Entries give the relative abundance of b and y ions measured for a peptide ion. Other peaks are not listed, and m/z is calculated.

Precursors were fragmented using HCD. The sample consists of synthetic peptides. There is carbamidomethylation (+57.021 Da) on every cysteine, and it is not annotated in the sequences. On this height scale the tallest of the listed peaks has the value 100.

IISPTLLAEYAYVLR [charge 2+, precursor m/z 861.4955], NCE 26
```
MZ:175.119 abundance:9 ion:y1
MZ:227.175 abundance:49 ion:b2
MZ:288.203 abundance:13 ion:y2
MZ:314.207 abundance:29 ion:b3
MZ:387.271 abundance:8 ion:y3
MZ:512.308 abundance:30 ion:b5
MZ:550.335 abundance:9 ion:y4
MZ:621.372 abundance:20 ion:y5
MZ:625.392 abundance:22 ion:b6
MZ:704.895 abundance:81 ion:y12++
MZ:738.476 abundance:11 ion:b7
MZ:748.411 abundance:50 ion:y13++
MZ:784.435 abundance:33 ion:y6
MZ:913.478 abundance:46 ion:y7
MZ:984.515 abundance:100 ion:y8
MZ:1097.599 abundance:72 ion:y9
MZ:1210.683 abundance:17 ion:y10
MZ:1311.731 abundance:11 ion:y11
MZ:1408.783 abundance:34 ion:y12
MZ:1495.816 abundance:53 ion:y13
```

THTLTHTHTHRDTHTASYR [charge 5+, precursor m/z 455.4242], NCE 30
```
MZ:175.119 abundance:15 ion:y1
MZ:239.114 abundance:77 ion:b2
MZ:299.153 abundance:10 ion:y5++
MZ:338.182 abundance:11 ion:y2
MZ:340.162 abundance:15 ion:b3
MZ:346.180 abundance:10 ion:b6++
MZ:367.683 abundance:8 ion:y6++
MZ:396.704 abundance:7 ion:b7++
MZ:415.202 abundance:6 ion:y10+++
MZ:418.206 abundance:14 ion:y7++
MZ:425.214 abundance:100 ion:y3
MZ:448.885 abundance:5 ion:y11+++
MZ:453.246 abundance:12 ion:b4
MZ:480.236 abundance:13 ion:b12+++
MZ:494.571 abundance:23 ion:y12+++
MZ:496.251 abundance:84 ion:y4
MZ:513.919 abundance:7 ion:b13+++
MZ:528.254 abundance:21 ion:y13+++
MZ:554.293 abundance:17 ion:b5
MZ:559.605 abundance:19 ion:b14+++
MZ:573.940 abundance:23 ion:y14+++
MZ:584.286 abundance:5 ion:b10++
MZ:597.299 abundance:42 ion:y5
MZ:607.623 abundance:16 ion:y15+++
MZ:622.300 abundance:10 ion:y10++
MZ:645.317 abundance:10 ion:y16+++
MZ:645.977 abundance:7 ion:b17+++
MZ:672.824 abundance:26 ion:y11++
MZ:741.353 abundance:9 ion:y12++
MZ:791.877 abundance:8 ion:y13++
```

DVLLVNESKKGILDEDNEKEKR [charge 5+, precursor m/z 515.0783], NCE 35
```
MZ:175.119 abundance:48 ion:y1
MZ:215.103 abundance:92 ion:b2
MZ:280.679 abundance:6 ion:y4++
MZ:303.214 abundance:51 ion:y2
MZ:328.187 abundance:13 ion:b3
MZ:402.222 abundance:29 ion:y6++
MZ:425.877 abundance:1 ion:y10+++
MZ:432.257 abundance:12 ion:y3
MZ:441.271 abundance:2 ion:b4
MZ:459.736 abundance:17 ion:y7++
MZ:524.257 abundance:30 ion:y8++
MZ:525.278 abundance:9 ion:y13+++
MZ:560.352 abundance:14 ion:y4
MZ:567.976 abundance:3 ion:y14+++
MZ:581.770 abundance:21 ion:y9++
MZ:590.316 abundance:8 ion:b16+++
MZ:592.338 abundance:1 ion:b11++
MZ:596.987 abundance:15 ion:y15+++
MZ:628.330 abundance:3 ion:b17+++
MZ:638.312 abundance:21 ion:y10++
MZ:640.001 abundance:13 ion:y16+++
MZ:678.015 abundance:85 ion:y17+++
MZ:689.394 abundance:5 ion:y5
MZ:694.854 abundance:4 ion:y11++
MZ:711.038 abundance:100 ion:y18+++
MZ:723.365 abundance:28 ion:y12++
MZ:748.733 abundance:24 ion:y19+++
MZ:787.413 abundance:18 ion:y13++
MZ:803.437 abundance:7 ion:y6
MZ:851.460 abundance:5 ion:y14++
MZ:894.976 abundance:12 ion:y15++
MZ:918.464 abundance:4 ion:y7
MZ:959.497 abundance:6 ion:y16++
MZ:1016.519 abundance:7 ion:y17++
MZ:1047.506 abundance:3 ion:y8
MZ:1162.533 abundance:1 ion:y9
```

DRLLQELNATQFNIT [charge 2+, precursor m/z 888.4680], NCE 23
```
MZ:120.066 abundance:1 ion:y1
MZ:233.150 abundance:5 ion:y2
MZ:272.135 abundance:1 ion:b2
MZ:347.193 abundance:4 ion:y3
MZ:385.219 abundance:1 ion:b3
MZ:491.769 abundance:1 ion:b8++
MZ:494.261 abundance:6 ion:y4
MZ:498.303 abundance:5 ion:b4
MZ:527.288 abundance:2 ion:b9++
MZ:577.812 abundance:2 ion:b10++
MZ:622.320 abundance:4 ion:y5
MZ:626.362 abundance:5 ion:b5
MZ:641.841 abundance:6 ion:b11++
MZ:715.375 abundance:15 ion:b12++
MZ:723.367 abundance:4 ion:y6
MZ:755.405 abundance:6 ion:b6
MZ:772.397 abundance:42 ion:b13++
MZ:794.404 abundance:2 ion:y7
MZ:828.939 abundance:100 ion:b14++
MZ:868.489 abundance:11 ion:b7
MZ:908.447 abundance:3 ion:y8
MZ:982.532 abundance:7 ion:b8
MZ:1021.531 abundance:1 ion:y9
MZ:1053.569 abundance:11 ion:b9
MZ:1150.574 abundance:1 ion:y10
MZ:1154.616 abundance:8 ion:b10
MZ:1278.632 abundance:1 ion:y11
MZ:1282.675 abundance:8 ion:b11
MZ:1429.743 abundance:3 ion:b12
MZ:1543.786 abundance:1 ion:b13
```

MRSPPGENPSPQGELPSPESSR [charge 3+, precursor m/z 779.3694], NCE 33
```
MZ:175.119 abundance:3 ion:y1
MZ:262.151 abundance:2 ion:y2
MZ:288.143 abundance:11 ion:y5++
MZ:288.149 abundance:11 ion:b2
MZ:349.183 abundance:6 ion:y3
MZ:375.181 abundance:6 ion:b3
MZ:378.179 abundance:2 ion:b7++
MZ:380.185 abundance:8 ion:y7++
MZ:435.200 abundance:8 ion:b8++
MZ:436.727 abundance:2 ion:y8++
MZ:472.234 abundance:2 ion:b4
MZ:483.727 abundance:7 ion:b9++
MZ:527.243 abundance:4 ion:b10++
MZ:575.278 abundance:19 ion:y5
MZ:575.769 abundance:2 ion:b11++
MZ:593.789 abundance:1 ion:y11++
MZ:626.308 abundance:4 ion:b6
MZ:639.798 abundance:2 ion:b12++
MZ:642.315 abundance:26 ion:y12++
MZ:662.310 abundance:8 ion:y6
MZ:668.309 abundance:4 ion:b13++
MZ:732.830 abundance:5 ion:b14++
MZ:734.357 abundance:3 ion:y14++
MZ:755.350 abundance:22 ion:b7
MZ:759.363 abundance:100 ion:y7
MZ:789.372 abundance:3 ion:b15++
MZ:869.393 abundance:56 ion:b8
MZ:872.447 abundance:19 ion:y8
MZ:966.446 abundance:2 ion:b9
MZ:1001.490 abundance:6 ion:y9
MZ:1053.478 abundance:35 ion:b10
MZ:1058.511 abundance:25 ion:y10
MZ:1186.570 abundance:6 ion:y11
MZ:1283.623 abundance:42 ion:y12
MZ:1370.655 abundance:2 ion:y13
MZ:1464.654 abundance:4 ion:b14
MZ:1467.707 abundance:1 ion:y14
MZ:1577.738 abundance:2 ion:b15
```

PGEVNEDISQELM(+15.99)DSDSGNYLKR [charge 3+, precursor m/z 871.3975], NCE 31
```
MZ:155.081 abundance:53 ion:b2
MZ:175.119 abundance:54 ion:y1
MZ:284.124 abundance:100 ion:b3
MZ:303.214 abundance:21 ion:y2
MZ:383.193 abundance:61 ion:b4
MZ:416.298 abundance:26 ion:y3
MZ:419.233 abundance:38 ion:y7++
MZ:497.235 abundance:20 ion:b5
MZ:577.775 abundance:15 ion:y10++
MZ:579.361 abundance:17 ion:y4
MZ:626.278 abundance:36 ion:b6
MZ:707.835 abundance:22 ion:y12++
MZ:741.305 abundance:70 ion:b7
MZ:750.426 abundance:29 ion:y6
MZ:854.389 abundance:69 ion:b8
MZ:952.485 abundance:63 ion:y8
MZ:1039.517 abundance:68 ion:y9
MZ:1058.479 abundance:18 ion:y18++
MZ:1069.480 abundance:33 ion:b10
MZ:1115.500 abundance:21 ion:y19++
MZ:1154.544 abundance:74 ion:y10
MZ:1198.522 abundance:47 ion:b11
```